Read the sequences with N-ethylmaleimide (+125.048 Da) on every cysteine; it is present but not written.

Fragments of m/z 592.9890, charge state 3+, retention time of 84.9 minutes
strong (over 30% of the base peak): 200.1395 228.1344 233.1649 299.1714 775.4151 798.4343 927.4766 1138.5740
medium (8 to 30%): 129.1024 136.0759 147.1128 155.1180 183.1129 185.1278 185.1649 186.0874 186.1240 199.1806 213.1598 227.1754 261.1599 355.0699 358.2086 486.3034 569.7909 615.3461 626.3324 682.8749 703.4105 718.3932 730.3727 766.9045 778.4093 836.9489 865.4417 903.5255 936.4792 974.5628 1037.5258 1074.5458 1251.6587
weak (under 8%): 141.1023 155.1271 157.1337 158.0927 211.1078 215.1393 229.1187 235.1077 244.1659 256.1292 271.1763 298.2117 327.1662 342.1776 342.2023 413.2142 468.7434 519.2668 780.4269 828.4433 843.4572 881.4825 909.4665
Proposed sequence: NLNALLTTASYEKPNK
Conf.: secure, 99%
Calculated monoisotopic mass: 1775.9418 Da
Precursor mass error: +1.9 ppm
Matched intensity: 57%
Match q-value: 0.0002
From protein: long-chain-fatty-acid--CoA ligase (Fatp1, E1JHE4)
Protein's organism: Drosophila melanogaster
Assignments:
129.1024	y1-H2O+
136.0759	Imm-Y
147.1128	y1+
157.1337	int AL-CO
158.0927	int NA-CO
185.1278	int AL
186.0874	int NA
199.1806	int LL-CO
200.1395	a2+
211.1078	b2-NH3+
215.1393	int LT
227.1754	int LL
228.1344	b2+
298.2117	int ALL
299.1714	y5-H2O++
342.1776	b3+
358.2086	y3+
413.2142	b4+
468.7434	y8++
486.3034	y4+
519.2668	y9++
569.7909	y10++
615.3461	y5+
626.3324	y11++
682.8749	y12++
718.3932	y13++
766.9045	y14-NH3++
775.4151	y14++
778.4093	y6+
865.4417	y7+
936.4792	y8+
1037.5258	y9+
1138.5740	y10+
1251.6587	y11+

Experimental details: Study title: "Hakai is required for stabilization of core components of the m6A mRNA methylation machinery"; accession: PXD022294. The origin of the sample is Drosophila melanogaster. The sample: strain: S2R+; material: cells; silac mix: Hakai knockdown (heavy) vs lacZ control knockdown (light), forward. Proteins were subjected to digestion with trypsin. Spectra from Q Exactive Plus, fragmentation method HCD.